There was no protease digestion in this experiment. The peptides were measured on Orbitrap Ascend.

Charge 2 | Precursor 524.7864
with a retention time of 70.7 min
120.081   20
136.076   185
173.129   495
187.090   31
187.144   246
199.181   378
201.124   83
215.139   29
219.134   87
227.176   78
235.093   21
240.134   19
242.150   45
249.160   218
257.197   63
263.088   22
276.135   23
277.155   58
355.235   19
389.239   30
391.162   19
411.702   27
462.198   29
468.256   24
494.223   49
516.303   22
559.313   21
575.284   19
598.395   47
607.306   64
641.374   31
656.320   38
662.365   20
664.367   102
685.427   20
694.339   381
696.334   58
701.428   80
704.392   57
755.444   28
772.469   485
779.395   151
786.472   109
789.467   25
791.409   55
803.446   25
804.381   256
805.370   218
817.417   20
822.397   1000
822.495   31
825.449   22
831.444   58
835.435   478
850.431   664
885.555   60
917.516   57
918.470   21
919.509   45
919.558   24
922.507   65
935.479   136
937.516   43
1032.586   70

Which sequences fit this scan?
1) IIQSIRMGM, very strong

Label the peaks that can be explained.
y4 = 494.223 | y5 = 607.306 | y6 = 694.339 | y7 = 822.397 | y7 2+ = 411.702 | y8 = 935.479 | b2 = 227.176 | b3 = 355.235 | y7-H2O = 804.381 | y7-NH3 = 805.370 | a2 = 199.181

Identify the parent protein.
Stress-associated endoplasmic reticulum protein 1 (SERP1, Q9Y6X1), residues 58 to 66; it is shared, with other genes numbering 1.

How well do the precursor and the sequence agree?
Calculated m/z 524.7857 implies an error of +1.3 ppm.

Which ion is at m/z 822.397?
Assignment for m/z 822.397: y7, i.e. the last 7 residues (QSIRMGM), charge 1+.